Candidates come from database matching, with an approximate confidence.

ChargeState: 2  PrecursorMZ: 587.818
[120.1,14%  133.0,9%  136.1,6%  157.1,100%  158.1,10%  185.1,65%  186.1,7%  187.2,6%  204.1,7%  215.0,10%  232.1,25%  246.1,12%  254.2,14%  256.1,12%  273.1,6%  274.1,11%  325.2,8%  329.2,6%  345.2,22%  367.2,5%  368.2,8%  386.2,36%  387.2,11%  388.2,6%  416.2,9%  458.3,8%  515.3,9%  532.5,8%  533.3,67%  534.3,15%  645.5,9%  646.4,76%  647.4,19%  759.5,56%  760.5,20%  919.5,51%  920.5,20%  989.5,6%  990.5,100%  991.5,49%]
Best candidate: AIAC(cam)LLFGGSR(+10), probability 0.99
Chemical formula: C45[13C]6H85N11[15N]4O14S
Share of listed intensity explained: 81%
Protein: DNA replication licensing factor MCM5 (MCM5, P33992)
Organism: Homo sapiens
Peak identities: 120.1 (Imm-F) | 157.1 (a2) | 185.1 (y1 or b2) | 254.2 (y2-H2O) | 256.1 (b3) | 329.2 (y3) | 368.2 (y4-H2O) | 386.2 (y4) | 387.2 (y4 iso1) | 416.2 (b4) | 515.3 (y5-H2O) | 533.3 (y5) | 534.3 (y5 iso1) | 646.4 (y6) | 647.4 (y6 iso1) | 759.5 (y7) | 760.5 (y7 iso1) | 919.5 (y8) | 920.5 (y8 iso1) | 990.5 (y9) | 991.5 (y9 iso1)

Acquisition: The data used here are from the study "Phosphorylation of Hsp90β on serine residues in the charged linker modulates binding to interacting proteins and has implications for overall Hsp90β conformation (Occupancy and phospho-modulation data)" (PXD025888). Sample: Homo sapiens. The mass spectrometer used for acquisition was Orbitrap Fusion. Expect fragment mass errors of up to 0.5 m/z.